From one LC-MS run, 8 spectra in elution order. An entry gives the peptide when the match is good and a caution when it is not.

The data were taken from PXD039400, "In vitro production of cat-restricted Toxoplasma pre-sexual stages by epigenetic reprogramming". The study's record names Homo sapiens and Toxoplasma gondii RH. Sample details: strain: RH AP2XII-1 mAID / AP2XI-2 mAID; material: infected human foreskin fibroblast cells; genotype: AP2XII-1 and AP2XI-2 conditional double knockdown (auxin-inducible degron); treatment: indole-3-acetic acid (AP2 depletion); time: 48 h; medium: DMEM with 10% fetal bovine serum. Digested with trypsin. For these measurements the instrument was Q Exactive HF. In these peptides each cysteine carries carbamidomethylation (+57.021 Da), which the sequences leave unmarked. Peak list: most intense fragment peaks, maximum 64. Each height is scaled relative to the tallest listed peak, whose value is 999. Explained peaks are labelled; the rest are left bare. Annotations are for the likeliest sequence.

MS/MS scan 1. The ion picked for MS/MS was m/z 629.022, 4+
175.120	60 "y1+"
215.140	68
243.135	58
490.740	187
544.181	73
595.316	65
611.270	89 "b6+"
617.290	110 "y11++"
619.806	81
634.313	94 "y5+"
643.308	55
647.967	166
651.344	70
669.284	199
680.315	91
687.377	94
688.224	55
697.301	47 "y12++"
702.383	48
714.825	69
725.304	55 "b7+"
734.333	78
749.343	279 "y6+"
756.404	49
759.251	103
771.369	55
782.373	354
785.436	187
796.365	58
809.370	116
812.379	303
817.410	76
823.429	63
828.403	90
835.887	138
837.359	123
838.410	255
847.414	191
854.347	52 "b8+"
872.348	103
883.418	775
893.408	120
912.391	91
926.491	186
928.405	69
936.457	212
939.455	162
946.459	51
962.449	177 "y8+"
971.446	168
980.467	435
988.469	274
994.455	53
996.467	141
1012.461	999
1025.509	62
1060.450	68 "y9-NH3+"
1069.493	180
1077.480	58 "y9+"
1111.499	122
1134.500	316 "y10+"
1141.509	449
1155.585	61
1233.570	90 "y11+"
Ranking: {"GMHGDLNETYCVGDNVDEDSKR isolated at M+2": "confident, 99%"}
Theoretical neutral mass: 2510.0438 Da
Matched intensity: 15%
Precursor neutral mass: 2512.059 Da (M+2 peak)

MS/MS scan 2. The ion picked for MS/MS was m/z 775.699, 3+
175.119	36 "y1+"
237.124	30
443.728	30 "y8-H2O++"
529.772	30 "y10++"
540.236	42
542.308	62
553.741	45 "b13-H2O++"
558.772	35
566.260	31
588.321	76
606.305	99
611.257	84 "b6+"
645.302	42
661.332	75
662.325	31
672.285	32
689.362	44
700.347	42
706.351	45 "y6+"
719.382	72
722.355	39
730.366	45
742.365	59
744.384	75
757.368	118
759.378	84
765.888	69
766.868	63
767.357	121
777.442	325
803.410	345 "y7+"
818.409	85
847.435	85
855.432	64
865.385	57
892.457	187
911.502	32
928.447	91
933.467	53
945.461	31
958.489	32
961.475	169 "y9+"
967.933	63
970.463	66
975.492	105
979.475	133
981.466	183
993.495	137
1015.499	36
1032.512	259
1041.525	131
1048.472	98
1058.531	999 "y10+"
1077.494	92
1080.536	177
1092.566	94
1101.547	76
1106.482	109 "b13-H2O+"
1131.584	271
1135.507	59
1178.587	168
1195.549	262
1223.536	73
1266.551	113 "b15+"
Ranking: {"VDGMHAPASGGGSAAPGTPSAEMIR isolated at M+1": "probable, 90%"}
Theoretical neutral mass: 2323.0685 Da
Matched intensity: 29%
Precursor neutral mass: 2324.075 Da (M+1 peak)

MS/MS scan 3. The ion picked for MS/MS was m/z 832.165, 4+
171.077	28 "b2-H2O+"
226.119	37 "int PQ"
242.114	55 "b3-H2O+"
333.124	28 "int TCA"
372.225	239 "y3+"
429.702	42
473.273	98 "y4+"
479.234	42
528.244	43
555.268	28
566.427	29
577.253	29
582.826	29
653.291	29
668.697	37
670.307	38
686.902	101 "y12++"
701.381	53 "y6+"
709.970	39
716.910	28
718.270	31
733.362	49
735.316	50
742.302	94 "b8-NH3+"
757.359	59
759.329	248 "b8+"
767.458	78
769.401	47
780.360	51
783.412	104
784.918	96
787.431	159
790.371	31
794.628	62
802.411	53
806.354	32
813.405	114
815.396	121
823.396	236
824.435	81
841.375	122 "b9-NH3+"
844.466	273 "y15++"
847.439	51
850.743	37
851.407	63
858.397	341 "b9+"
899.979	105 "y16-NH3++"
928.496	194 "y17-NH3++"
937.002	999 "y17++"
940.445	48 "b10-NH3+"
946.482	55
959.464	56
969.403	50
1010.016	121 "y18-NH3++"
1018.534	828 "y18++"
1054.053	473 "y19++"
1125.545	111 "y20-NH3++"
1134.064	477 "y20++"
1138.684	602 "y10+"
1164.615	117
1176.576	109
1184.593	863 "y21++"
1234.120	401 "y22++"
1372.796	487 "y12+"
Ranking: {"TSAAAENNVVTCAYGQNSNPHPLKVEVTPQK isolated at M+1": "probable, 90%"}
Theoretical neutral mass: 3323.6205 Da
Matched intensity: 76%
Precursor neutral mass: 3324.631 Da (M+1 peak)

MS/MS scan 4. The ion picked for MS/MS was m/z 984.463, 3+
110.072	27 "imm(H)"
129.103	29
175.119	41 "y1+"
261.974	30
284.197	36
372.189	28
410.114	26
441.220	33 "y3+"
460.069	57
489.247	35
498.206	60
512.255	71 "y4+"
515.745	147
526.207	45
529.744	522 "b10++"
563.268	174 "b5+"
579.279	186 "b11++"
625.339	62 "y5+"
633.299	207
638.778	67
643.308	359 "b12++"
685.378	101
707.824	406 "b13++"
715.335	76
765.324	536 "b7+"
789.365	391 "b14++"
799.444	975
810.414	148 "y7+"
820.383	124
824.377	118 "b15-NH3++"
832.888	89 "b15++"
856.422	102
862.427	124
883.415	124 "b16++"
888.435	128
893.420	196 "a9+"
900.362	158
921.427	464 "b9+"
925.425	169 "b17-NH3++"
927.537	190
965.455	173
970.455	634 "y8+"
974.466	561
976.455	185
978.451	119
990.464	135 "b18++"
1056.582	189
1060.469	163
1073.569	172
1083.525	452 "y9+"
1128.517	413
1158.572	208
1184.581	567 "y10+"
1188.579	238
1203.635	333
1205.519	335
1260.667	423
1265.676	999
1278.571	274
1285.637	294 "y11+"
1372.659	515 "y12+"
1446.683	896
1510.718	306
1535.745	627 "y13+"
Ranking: {"HRGPDSN[Deamidated]GVHVQEYSTTLCNALAHER isolated at M+2": "probable, 90%"}
Theoretical neutral mass: 2948.3584 Da
Matched intensity: 46%
Precursor neutral mass: 2950.367 Da (M+2 peak)

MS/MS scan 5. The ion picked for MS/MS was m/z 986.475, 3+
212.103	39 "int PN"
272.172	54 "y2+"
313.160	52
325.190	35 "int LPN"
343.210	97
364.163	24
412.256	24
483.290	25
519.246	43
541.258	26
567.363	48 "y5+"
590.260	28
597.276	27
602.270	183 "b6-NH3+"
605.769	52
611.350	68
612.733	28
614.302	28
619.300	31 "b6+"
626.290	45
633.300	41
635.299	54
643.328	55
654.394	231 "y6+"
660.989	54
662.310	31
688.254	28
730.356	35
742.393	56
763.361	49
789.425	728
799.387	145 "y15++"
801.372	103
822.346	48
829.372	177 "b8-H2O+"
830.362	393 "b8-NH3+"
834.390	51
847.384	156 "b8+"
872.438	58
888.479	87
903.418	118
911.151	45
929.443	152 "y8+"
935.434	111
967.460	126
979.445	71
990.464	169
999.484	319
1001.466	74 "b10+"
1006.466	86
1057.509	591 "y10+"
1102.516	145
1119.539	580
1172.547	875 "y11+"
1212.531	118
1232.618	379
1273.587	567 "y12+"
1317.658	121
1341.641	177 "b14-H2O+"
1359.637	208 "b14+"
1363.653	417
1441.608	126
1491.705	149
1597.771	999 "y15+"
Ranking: {"QPQHGAPMPGGTSLPNLTN[Deamidated]GACDSPVVPR isolated at M+1": "probable, 90%"}
Theoretical neutral mass: 2955.3967 Da
Matched intensity: 50%
Precursor neutral mass: 2956.403 Da (M+1 peak)

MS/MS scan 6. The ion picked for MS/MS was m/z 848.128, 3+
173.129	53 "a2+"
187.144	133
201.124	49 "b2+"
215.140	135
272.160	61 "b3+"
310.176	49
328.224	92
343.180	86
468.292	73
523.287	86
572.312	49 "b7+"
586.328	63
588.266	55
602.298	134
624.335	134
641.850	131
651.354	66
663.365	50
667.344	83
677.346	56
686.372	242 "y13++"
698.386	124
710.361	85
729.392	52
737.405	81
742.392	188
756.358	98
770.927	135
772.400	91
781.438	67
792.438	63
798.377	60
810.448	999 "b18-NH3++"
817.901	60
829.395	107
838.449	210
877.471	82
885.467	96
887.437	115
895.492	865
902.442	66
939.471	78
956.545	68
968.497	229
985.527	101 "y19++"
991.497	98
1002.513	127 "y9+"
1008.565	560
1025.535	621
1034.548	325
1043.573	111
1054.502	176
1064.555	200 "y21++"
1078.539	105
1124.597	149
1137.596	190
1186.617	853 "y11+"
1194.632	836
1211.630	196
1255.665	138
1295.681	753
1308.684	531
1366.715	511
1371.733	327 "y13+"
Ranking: {"SLAAASASGLVLEGKPSPECLATLAK isolated at M+1": "possible, 50%"}
Precursor neutral mass: 2541.362 Da (M+1 peak)

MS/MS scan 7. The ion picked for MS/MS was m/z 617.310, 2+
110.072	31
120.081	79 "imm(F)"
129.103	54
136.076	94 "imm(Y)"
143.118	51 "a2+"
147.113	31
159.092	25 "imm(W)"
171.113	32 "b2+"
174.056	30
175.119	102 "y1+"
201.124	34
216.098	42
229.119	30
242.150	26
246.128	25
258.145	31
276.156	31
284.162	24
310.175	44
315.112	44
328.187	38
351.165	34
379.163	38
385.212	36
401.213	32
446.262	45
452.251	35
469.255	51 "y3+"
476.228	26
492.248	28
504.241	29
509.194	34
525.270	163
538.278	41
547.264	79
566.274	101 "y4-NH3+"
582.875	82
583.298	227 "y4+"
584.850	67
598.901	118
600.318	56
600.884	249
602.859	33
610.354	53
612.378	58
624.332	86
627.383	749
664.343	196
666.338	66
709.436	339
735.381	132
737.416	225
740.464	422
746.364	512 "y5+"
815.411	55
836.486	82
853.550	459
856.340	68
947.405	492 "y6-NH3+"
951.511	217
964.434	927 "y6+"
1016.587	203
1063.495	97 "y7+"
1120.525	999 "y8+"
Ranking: {"LGVW[Dioxidation]YNFFR": "probable, 90%"}
Theoretical neutral mass: 1232.5978 Da
Matched intensity: 42%
Precursor neutral mass: 1232.605 Da

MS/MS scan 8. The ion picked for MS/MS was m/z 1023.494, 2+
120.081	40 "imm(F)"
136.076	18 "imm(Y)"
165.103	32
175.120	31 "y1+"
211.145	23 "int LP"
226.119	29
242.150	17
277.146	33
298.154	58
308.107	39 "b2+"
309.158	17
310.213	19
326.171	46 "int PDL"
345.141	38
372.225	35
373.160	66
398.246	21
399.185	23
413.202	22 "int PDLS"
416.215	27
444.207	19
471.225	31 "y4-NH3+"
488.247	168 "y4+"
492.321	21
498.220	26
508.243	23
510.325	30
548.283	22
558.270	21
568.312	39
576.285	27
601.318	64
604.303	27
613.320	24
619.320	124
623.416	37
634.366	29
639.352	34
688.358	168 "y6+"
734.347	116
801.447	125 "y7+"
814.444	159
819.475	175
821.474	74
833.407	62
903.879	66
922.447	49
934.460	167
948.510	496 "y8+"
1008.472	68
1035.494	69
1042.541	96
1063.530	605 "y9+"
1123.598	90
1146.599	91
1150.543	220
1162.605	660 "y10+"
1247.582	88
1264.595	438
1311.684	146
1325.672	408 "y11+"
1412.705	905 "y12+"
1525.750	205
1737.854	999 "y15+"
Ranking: {"FCPDLSYVDFLSLPSER isolated at M+1": "confident, 99%"}
Theoretical neutral mass: 2043.9612 Da
Matched intensity: 59%
Precursor neutral mass: 2044.973 Da (M+1 peak)